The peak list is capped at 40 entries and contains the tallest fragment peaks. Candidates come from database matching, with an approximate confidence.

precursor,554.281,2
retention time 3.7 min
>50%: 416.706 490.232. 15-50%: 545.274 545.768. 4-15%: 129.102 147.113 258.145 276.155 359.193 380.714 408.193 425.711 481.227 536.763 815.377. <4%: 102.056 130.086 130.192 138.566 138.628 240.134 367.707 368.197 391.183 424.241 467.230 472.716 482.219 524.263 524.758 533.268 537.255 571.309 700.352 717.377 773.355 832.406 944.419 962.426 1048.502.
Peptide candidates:
* RRQFEDEK, probability 90%
Modifications: none | Elemental formula: C46H74N16O16 | Cleavages seen: 3 of 7 | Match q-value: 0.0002 | Protein: Septin-7 (SEPTIN7, Q16181) | Measured neutral mass: 1106.547 Da
What each peak is: Imm-E 102.056 | y1-H2O 129.102 | y1-NH3 130.086 | y1 147.113 | y2-H2O 258.145 | y2 276.155 | b5 2+ 359.193 | y3 391.183 | b6-NH3 2+ 408.193 | b6 2+ 416.706 | b3-NH3 424.241 | b7-NH3 2+ 472.716 | b7 2+ 481.227 | prec-H2O 2+ 545.274 | prec-NH3 2+ 545.768 | b4-NH3 571.309 | b5-NH3 700.352 | b5 717.377 | b6-NH3 815.377 | b6 832.406 | b7-NH3 944.419

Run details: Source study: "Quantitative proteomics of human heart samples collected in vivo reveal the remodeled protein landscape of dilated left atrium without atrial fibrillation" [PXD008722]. Origin (species): Homo sapiens. Sample conditions: material: right atrium biopsy; clinical group: mitral valve regurgitation; fraction: 5. Cleaved with trypsin. Fragmentation was carried out by HCD, with Q Exactive as the instrument.